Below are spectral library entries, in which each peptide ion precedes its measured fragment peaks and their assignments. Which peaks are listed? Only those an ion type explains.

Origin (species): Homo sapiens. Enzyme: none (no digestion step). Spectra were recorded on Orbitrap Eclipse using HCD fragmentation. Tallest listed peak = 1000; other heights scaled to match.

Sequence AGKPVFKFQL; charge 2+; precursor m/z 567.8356
	120.0793 <211> (Imm-F)
	242.1481 <121> (y2-18)
	243.1327 <92> (y2-17)
	257.1605 <209> (b3)
	260.1592 <52> (y2)
	344.1953 <176> (int(PVF))
	390.1994 <54> (y3-17)
	407.2327 <47> (y3)
	423.2395 <42> (int(FKF))
	439.7586 <115> (y7^2)
	472.2906 <243> (int(KPVF))
	503.8079 <87> (y8^2)
	535.3192 <109> (y4)
	559.3192 <69> (precursor-17^2)
	600.3446 <98> (b6)
	619.3572 <236> (int(PVFKF))
	682.3882 <216> (y5)
	728.4529 <67> (b7)
	747.4171 <247> (int(PVFKFQ))
	781.4704 <93> (y6)
	861.4794 <108> (y7-17)
	875.5181 <68> (b8)
	878.5107 <1000> (y7)
Certainty: 0.99

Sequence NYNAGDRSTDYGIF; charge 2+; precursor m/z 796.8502
	120.0792 <189> (Imm-F)
	136.0740 <469> (Imm-Y)
	143.1160 <130> (int(GI-28))
	166.0848 <229> (y1)
	171.1111 <56> (int(GI))
	250.1171 <422> (a2)
	260.1004 <45> (b2-18)
	261.0837 <40> (b2-17)
	278.1116 <240> (b2)
	279.1706 <88> (y2)
	392.1567 <86> (b3)
	446.1720 <42> (b4-17)
	463.1951 <62> (b4)
	547.7274 <58> (b10^2)
	648.7636 <73> (b12-18^2)
	649.2578 <139> (b12-17^2)
	657.7591 <131> (b12^2)
	1077.4434 <69> (b10-17)
	1094.4451 <497> (b10)
	1130.5027 <131> (y10)
	1257.5137 <154> (b11)
	1286.5283 <136> (a12)
	1297.5005 <159> (b12-17)
	1314.5264 <1000> (b12)
Certainty: 0.99

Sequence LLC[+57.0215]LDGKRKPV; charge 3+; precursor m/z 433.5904
	133.0421 <237> (Imm-C(cam))
	186.1226 <49> (int(GK))
	199.1796 <633> (a2)
	215.1384 <394> (y2)
	227.1747 <88> (b2)
	246.1266 <861> (int(LC[+57.0215]-28))
	274.1219 <281> (int(LC[+57.0215]))
	342.2224 <70> (int(GKR))
	342.7295 <217> (y6^2)
	389.1498 <140> (int(C[+57.0215]LD))
	400.2452 <137> (y7^2)
	456.7851 <171> (y8^2)
	470.3188 <155> (int(GKRK))
	499.3351 <139> (y4)
	527.7956 <116> (y9-18^2)
	528.2924 <189> (y9-17^2)
	536.8010 <1000> (y9^2)
	584.3361 <38> (y10-18^2)
	593.3427 <466> (y10^2)
	627.4279 <54> (y5)
	667.4311 <41> (y6-17)
	684.4498 <670> (y6)
	781.4630 <82> (y7-18)
	782.4547 <87> (y7-17)
	799.4770 <755> (y7)
	894.5410 <37> (y8-18)
	912.5582 <343> (y8)
	1072.5842 <48> (y9)
Certainty: 0.99